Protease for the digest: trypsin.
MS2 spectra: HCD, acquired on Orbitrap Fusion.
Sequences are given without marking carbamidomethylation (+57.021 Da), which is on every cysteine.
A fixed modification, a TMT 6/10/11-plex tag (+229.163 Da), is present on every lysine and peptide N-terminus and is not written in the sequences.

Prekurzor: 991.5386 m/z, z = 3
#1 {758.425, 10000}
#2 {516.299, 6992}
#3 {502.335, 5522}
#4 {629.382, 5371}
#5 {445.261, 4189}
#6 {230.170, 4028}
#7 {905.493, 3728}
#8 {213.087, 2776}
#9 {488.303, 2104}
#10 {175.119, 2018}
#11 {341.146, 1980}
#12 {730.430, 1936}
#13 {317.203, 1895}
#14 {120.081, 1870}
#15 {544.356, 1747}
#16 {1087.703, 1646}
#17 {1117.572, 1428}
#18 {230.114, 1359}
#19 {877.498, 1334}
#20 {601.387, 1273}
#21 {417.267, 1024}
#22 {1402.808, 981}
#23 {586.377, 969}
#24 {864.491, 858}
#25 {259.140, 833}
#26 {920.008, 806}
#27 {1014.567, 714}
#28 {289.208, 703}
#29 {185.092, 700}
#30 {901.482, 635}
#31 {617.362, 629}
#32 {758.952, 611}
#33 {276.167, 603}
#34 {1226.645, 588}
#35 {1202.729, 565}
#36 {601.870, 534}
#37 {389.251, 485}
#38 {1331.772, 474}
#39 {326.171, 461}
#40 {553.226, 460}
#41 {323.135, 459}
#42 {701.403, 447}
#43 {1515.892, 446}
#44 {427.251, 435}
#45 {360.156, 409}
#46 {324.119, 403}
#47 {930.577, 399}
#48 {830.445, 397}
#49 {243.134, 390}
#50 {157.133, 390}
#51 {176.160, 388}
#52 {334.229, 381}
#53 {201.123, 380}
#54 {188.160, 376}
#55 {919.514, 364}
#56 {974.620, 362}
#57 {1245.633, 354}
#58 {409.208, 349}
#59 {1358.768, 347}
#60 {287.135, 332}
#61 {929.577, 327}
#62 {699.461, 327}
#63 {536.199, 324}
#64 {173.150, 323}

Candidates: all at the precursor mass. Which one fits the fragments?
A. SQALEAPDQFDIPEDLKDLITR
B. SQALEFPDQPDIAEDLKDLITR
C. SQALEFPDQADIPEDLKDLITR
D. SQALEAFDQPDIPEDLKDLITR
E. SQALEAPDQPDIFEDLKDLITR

The answer is B, SQALEFPDQPDIAEDLKDLITR. Matches among the b and y ions: 16 for A, 22 for B, 20 for C, 17 for D and 16 for E.

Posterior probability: 99%
Explained peaks:
120.081 imm(F)
175.119 y(1)
185.092 int PD-CO
213.087 int PD
230.170 intact tag
243.134 int LE
259.140 y(2)-NH3
276.167 y(2)
289.208 a(1)
317.203 b(1)
326.171 int PDI
341.146 int PDQ
360.156 int FPD
389.251 y(3)
417.267 a(2)
427.251 b(2)-H2O
445.261 b(2)
488.303 a(3)
502.335 y(4)
516.299 b(3)
544.356 y(7)++
553.226 int PDQPD
586.377 int DLK
601.387 a(4)
601.870 y(8)++
617.362 y(5)
629.382 b(4)
699.461 int LKDL
701.403 int DLKD
730.430 a(5)
758.425 b(5)
864.491 y(13)++
877.498 a(6)
905.493 b(6)
919.514 y(14)-H2O++
920.008 y(14)-NH3++
974.620 y(6)
1087.703 y(7)
1117.572 b(8)
1202.729 y(8)
1245.633 b(9)
1331.772 y(9)
1402.808 y(10)
1515.892 y(11)